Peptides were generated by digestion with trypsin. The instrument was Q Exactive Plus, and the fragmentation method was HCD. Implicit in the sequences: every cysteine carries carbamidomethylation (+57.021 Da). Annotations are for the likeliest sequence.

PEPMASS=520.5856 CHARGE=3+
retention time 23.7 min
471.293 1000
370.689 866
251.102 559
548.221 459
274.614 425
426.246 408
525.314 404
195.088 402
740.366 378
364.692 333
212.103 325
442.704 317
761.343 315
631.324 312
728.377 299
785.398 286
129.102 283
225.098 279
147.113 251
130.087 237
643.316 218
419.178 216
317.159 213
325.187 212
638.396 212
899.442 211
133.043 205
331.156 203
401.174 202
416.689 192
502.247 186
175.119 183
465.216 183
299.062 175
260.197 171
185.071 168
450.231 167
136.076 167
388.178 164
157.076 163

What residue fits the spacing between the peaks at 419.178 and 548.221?
Subtraction gives 129.043, which matches the residue mass of glutamate (E) (129.043).

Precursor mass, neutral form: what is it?
Neutral mass = 3 × (m/z − 1.00728) = 1558.735 Da.

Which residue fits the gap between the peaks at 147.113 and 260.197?
The interval measures 113.084 and matches leucine or isoleucine (L/I), residue mass 113.084.

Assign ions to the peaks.
- 147.113: y1 +K
- 260.197: y2 +L
- 471.293: y4 +PN
- 631.324: y5 +C
- 728.377: y6 +P
- 364.692: y6++
- 785.398: y7 +G
- 899.442: y8 +N
- 195.088: b2 +GH
- 419.178: b4 +SH
- 548.221: b5 +E
- 274.614: b5++
- 331.156: b6++ +L
- 388.178: b7++ +N
- 416.689: b8++ +G
- 465.216: b9++ +P
- 129.102: y1-H2O
- 130.087: y1-NH3
- 212.103: internal-PN
- 225.098: internal-HS
- 325.187: internal-PNL
- 133.043: Imm-C(cam)

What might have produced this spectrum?
GHSHELNGPCPNLK [very strong, 99%]

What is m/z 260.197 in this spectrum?
That's y2 at m/z 260.197, in other words the last 2 residues (LK), charge 1+.

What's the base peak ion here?
m/z 471.293 is identified as y4, representing the last 4 residues (PNLK), charge 1+.

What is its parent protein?
Beta-crystallin B2 (CRYBB2, P02522), residues 29 to 42.

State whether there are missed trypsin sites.
No missed cleavages.